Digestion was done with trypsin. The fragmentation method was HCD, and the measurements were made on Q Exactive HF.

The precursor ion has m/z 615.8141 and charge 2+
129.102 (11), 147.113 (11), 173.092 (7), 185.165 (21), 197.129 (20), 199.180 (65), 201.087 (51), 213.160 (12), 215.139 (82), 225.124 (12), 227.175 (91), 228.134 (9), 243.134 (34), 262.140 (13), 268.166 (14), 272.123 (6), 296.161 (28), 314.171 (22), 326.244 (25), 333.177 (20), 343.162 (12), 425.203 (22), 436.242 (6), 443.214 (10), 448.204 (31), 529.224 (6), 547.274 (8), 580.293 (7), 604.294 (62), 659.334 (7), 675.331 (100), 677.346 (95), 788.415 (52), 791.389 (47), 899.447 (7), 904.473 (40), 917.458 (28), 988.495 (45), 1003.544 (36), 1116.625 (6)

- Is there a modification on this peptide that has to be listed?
  No reportable modification.

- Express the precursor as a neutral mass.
  1229.614 Da, i.e. (m/z − 1.00728) × 2.

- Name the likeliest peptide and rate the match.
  {"ELAEIAGVDADK": 0.99}

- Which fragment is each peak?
  129.102 is y1-H2O; 147.113 is y1; 173.092 is internal-AE-CO; 201.087 is internal-AE; 215.139 is a2; 225.124 is b2-H2O; 228.134 is internal-AGV; 243.134 is b2; 262.140 is y2; 272.123 is internal-GVD; 296.161 is b3-H2O; 314.171 is b3; 333.177 is y3; 343.162 is internal-AGVD; 425.203 is b4-H2O; 443.214 is b4; 448.204 is y4; 547.274 is y5; 604.294 is y6; 675.331 is y7; 788.415 is y8; 899.447 is y9-H2O; 917.458 is y9; 988.495 is y10

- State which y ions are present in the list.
  y1, y2, y3, y4, y5, y6, y7, y8, y9 and y10.

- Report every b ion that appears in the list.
  b2, b3 and b4.

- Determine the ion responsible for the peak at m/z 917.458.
  Assignment for m/z 917.458: y9, i.e. the last 9 residues (EIAGVDADK), charge 1+.